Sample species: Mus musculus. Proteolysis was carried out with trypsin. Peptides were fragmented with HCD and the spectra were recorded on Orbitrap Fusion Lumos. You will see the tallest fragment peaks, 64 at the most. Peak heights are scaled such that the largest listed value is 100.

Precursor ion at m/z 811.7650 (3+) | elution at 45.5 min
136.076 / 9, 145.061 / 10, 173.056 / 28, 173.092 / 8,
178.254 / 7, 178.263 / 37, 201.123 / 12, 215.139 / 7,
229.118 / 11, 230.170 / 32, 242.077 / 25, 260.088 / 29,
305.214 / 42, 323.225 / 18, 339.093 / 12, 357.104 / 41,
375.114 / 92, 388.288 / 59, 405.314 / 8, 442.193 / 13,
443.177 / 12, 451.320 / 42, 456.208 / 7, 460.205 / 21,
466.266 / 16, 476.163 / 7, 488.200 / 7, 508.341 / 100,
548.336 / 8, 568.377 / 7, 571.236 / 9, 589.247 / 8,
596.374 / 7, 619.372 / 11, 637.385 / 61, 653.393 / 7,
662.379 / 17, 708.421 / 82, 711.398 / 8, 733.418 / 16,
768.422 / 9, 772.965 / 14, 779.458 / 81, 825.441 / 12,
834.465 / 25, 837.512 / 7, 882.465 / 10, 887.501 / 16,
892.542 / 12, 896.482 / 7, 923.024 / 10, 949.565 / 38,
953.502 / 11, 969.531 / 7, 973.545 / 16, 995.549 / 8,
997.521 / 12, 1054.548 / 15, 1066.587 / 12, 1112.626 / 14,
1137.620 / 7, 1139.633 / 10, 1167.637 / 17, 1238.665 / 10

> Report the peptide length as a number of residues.
Residues: 18.

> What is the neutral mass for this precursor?
2432.273 Da, where the mass equals 3 times (m/z − 1.00728).

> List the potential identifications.
DGSDITANDK[+304.2071]YGLAAEGK[+304.2071]
Certainty: near certain

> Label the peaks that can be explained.
y1+ 451.32
y2+ 508.34
y3+ 637.39
y4+ 708.42
y5+ 779.46
y6+ 892.54
y7+ 949.57
y8+ 1112.63
y9++ 772.97
y11++ 887.50
y12++ 923.02
y13++ 973.55
b2+ 173.06
b3+ 260.09
b4+ 375.11
b5+ 488.20
b6+ 589.25
y3-H2O+ 619.37
b3-H2O+ 242.08
b4-H2O+ 357.10
b6-H2O+ 571.24
a2+ 145.06
a5+ 460.21
int(TA) 173.09
int(DI-CO) 201.12
int(IT) 215.14
int(DI) 229.12
int(DK[+304.2071]) 548.34
int(K[+304.2071]Y-CO) 568.38
int(K[+304.2071]Y) 596.37
int(K[+304.2071]YG) 653.39
int(NDK[+304.2071]) 662.38
int(DK[+304.2071]Y) 711.40
int(ANDK[+304.2071]) 733.42
int(DK[+304.2071]YG) 768.42
int(NDK[+304.2071]Y) 825.44
imm Y 136.08
cleaved tag 305.21

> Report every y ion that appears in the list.
y1, y2, y3, y4, y5, y6, y7, y8, y9, y11, y12 and y13.

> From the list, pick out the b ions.
b2, b3, b4, b5 and b6.